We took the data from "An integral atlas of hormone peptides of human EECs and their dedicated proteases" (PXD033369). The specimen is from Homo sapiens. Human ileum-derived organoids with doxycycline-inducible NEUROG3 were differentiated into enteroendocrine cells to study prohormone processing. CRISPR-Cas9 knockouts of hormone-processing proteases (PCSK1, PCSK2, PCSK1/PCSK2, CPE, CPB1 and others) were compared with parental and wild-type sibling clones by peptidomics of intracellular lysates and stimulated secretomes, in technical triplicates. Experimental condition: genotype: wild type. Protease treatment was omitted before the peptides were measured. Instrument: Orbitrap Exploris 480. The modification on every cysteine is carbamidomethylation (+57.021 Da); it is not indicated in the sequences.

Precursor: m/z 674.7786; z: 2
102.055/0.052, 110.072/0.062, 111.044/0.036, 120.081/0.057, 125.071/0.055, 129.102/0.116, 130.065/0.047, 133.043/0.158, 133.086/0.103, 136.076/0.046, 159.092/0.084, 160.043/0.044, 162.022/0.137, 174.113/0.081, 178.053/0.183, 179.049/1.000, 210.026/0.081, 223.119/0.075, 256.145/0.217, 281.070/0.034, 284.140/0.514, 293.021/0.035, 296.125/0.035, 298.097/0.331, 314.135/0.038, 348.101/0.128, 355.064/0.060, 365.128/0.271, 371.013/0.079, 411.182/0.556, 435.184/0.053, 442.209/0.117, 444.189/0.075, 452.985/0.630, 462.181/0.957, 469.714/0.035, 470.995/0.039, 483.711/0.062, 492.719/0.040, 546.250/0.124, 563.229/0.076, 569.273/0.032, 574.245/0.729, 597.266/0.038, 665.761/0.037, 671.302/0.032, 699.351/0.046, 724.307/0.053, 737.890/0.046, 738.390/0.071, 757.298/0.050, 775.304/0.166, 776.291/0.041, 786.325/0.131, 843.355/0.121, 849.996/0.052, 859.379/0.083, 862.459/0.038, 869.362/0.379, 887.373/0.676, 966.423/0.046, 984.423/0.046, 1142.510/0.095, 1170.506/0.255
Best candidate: CHLYPDTPWC
Estimated confidence: 99%
Formula: C60H81N15O17S2; Explained intensity: 73%; Backbone bonds with an ion: 8 of 9; Protein match: Beta-1,3-N-acetylglucosaminyltransferase lunatic fringe (LFNG, Q8NES3); Location: 364-373; Measured neutral mass: 1347.543 Da; Stretches of unproven order: C1-H2
Peak identities:
  110.072 imm H
  133.043 a(1)
  136.076 imm Y
  159.092 imm W
  179.049 y(1)
  256.145 int PW-CO
  284.140 int PW
  296.125 int PDT-H2O
  298.097 b(2)
  314.135 int PDT
  365.128 y(2)
  411.182 b(3)
  435.184 b(7)-H2O 2+
  444.189 b(7) 2+
  462.181 y(3)
  483.711 b(8)-H2O 2+
  492.719 b(8) 2+
  546.250 a(4)
  563.229 y(4)
  574.245 b(4)
  597.266 int PDTPW
  671.302 b(5)
  757.298 y(6)-H2O
  775.304 y(6)
  786.325 b(6)
  859.379 a(7)
  869.362 b(7)-H2O
  887.373 b(7)
  966.423 b(8)-H2O
  984.423 b(8)
  1142.510 a(9)
  1170.506 b(9)